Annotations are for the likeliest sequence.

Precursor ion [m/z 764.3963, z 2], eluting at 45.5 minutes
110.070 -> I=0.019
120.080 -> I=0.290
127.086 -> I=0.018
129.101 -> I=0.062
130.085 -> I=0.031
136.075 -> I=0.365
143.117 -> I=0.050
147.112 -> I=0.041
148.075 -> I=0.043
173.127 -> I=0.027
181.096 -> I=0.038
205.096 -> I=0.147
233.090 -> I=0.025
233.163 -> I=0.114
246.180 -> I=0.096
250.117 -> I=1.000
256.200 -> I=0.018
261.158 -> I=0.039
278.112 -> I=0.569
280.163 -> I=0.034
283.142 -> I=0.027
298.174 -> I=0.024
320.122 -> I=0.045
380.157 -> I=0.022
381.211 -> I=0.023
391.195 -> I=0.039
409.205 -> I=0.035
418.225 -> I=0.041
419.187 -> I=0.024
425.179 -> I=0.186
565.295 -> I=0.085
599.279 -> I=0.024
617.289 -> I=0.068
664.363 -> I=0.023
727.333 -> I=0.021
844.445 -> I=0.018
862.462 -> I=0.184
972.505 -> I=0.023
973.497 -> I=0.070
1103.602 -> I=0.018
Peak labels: [(147.11, "y1 +K"), (246.18, "y2 +V"), (418.23, "y4 +GD"), (565.30, "y5 +F"), (664.36, "y6 +V"), (862.46, "y8 +PT"), (1103.60, "y10 +IQ"), (278.11, "b2 +[Carbamidomethyl]-GY"), (425.18, "b3 +F"), (129.10, "y1-H2O"), (130.09, "y1-NH3"), (844.45, "y8-H2O"), (972.51, "y9-H2O"), (973.50, "y9-NH3"), (250.12, "a2"), (205.10, "int FG"), (233.16, "int FI-CO"), (261.16, "int FI"), (280.16, "int PTV-H2O"), (298.17, "int PTV"), (320.12, "int FGD"), (419.19, "int VFGD"), (617.29, "int PTVFGD"), (120.08, "imm F"), (136.08, "imm Y")]
Leading candidate: [Carbamidomethyl]-GYFIQPTVFGDVK
Certainty: likely
Other contenders: none

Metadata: Proteins were proteolysed with trypsin. The fragmentation method was HCD.